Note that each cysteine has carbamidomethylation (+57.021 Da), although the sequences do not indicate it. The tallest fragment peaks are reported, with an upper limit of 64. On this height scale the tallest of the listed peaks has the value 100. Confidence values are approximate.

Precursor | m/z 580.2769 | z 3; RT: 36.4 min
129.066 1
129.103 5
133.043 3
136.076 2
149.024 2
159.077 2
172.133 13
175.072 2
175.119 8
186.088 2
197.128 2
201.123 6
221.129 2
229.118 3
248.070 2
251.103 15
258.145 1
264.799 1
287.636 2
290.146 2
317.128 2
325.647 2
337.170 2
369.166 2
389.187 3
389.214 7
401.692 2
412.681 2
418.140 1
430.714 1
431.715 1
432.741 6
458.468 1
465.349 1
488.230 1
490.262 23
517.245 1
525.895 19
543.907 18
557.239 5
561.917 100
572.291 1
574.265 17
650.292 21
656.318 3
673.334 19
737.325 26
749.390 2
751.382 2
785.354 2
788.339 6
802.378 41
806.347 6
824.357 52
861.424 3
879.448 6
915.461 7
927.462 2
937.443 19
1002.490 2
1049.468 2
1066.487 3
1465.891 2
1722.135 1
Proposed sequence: KEMGQVEISSCTVDR, secure
Molecular formula: C69H119N21O27S2
Matched intensity: 57%
From protein: Tumor necrosis factor receptor superfamily member 1A (TNFRSF1A, P19438)
Residues: 107-121
Taxon: Homo sapiens
Observed mass: 1737.809 Da
Peak annotations:
133.043 → imm. C(cam)
175.072 → int. SS
175.119 → y1
186.088 → int. GQ
201.123 → int. IS
229.118 → int. VE
248.070 → int. SC
258.145 → b2
287.636 → b5++
290.146 → y2
317.128 → int. MGQ
325.647 → y5++
337.170 → b6++
369.166 → y6++
389.187 → b3
389.214 → y3
401.692 → b7++
412.681 → y7++
490.262 → y4
557.239 → b5-NH3
574.265 → b5
650.292 → y5
673.334 → b6
737.325 → y6
785.354 → b7-NH3
802.378 → b7
806.347 → y7-H2O
824.357 → y7
915.461 → b8
937.443 → y8
1002.490 → b9
1066.487 → y9

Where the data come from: Organism: Homo sapiens. Digested with trypsin. Peptides were fragmented with HCD.